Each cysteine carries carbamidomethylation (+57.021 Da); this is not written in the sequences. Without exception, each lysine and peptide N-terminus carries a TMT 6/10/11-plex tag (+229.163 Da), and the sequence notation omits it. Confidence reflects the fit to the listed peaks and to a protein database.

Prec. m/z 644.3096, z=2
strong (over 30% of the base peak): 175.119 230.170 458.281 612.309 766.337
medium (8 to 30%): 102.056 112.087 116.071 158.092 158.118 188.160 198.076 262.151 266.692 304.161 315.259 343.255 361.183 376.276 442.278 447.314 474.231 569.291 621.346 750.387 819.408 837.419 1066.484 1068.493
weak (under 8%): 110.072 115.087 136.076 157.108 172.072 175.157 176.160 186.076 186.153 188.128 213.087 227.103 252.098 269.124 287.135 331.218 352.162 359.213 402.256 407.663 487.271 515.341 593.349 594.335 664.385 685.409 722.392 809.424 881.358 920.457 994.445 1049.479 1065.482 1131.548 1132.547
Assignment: LDYESM[+15.9949]ER (almost certain, 99%)
Formula: C51[13C]4H87N12[15N]O20S | Calculated mass: 1286.6016 Da | Precursor mass error: +2.4 ppm | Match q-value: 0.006 | Source protein: FH1/FH2 domain-containing protein 1 (Fhod1, Q6P9Q4) | Protein's organism: Mus musculus | Observed mass: 1286.605 Da | Order taken from the database: none
Peak annotations: 102.056 = immonium E, 112.087 = immonium R-NH3, 136.076 = immonium Y, 157.108 = y1-H2O, 158.092 = y1-NH3, 175.119 = y1, 230.170 = tag ion, 287.135 = y2-NH3, 304.161 = y2, 315.259 = a1, 343.255 = b1, 458.281 = b2, 474.231 = y4-CH4SO, 593.349 = a3, 612.309 = precursor-CH4SO++, 621.346 = b3, 722.392 = a4, 750.387 = b4, 766.337 = y6-CH4SO, 809.424 = a5, 819.408 = b5-H2O, 837.419 = b5, 881.358 = y7-CH4SO, 920.457 = b6-CH4SO

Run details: organism=Mus musculus. Digested with trypsin. Data were collected with HCD fragmentation on Q Exactive.